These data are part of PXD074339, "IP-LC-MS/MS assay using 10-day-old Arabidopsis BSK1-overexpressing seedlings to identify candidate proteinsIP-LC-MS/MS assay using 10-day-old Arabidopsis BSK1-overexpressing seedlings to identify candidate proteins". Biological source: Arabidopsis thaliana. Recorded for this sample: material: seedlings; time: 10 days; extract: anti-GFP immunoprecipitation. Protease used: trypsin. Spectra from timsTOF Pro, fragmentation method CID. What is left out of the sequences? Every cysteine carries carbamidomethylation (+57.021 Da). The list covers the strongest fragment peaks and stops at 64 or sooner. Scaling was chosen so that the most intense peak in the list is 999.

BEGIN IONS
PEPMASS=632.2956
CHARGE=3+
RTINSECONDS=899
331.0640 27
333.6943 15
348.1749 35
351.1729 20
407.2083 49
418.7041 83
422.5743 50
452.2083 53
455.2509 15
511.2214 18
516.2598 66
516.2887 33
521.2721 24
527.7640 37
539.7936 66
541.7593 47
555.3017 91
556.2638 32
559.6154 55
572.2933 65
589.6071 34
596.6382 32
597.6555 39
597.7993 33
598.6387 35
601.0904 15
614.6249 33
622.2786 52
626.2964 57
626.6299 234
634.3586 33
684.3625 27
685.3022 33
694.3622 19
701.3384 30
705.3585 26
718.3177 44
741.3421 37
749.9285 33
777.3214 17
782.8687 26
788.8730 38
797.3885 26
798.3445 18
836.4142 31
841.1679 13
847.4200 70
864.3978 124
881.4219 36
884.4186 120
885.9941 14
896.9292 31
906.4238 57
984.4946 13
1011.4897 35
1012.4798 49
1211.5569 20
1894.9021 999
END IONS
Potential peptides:
1) SDVNREYFAEEHDRK: probable
Calculated mass: 1893.8606 Da
Precursor error: +2.3 ppm
Explained intensity: 56%
Bonds covered: 7 of 14
Precursor neutral mass: 1893.865 Da
Stretches of unproven order: S1-V3, N4-R5, F8-A9, H12-K15
Marked peaks: 555.3017 -> y4, 684.3625 -> y5, 407.2083 -> y6(2+), 516.2598 -> y8(2+), 597.7993 -> y9(2+), 797.3885 -> y12(2+), 572.2933 -> b5, 701.3384 -> b6, 351.1729 -> b6(2+), 864.3978 -> b7, 541.7593 -> b9(2+), 1211.5569 -> b10, 788.8730 -> y12-NH3(2+), 626.2964 -> precursor-H2O(3+), 626.6299 -> precursor-NH3(3+), 1894.9021 -> precursor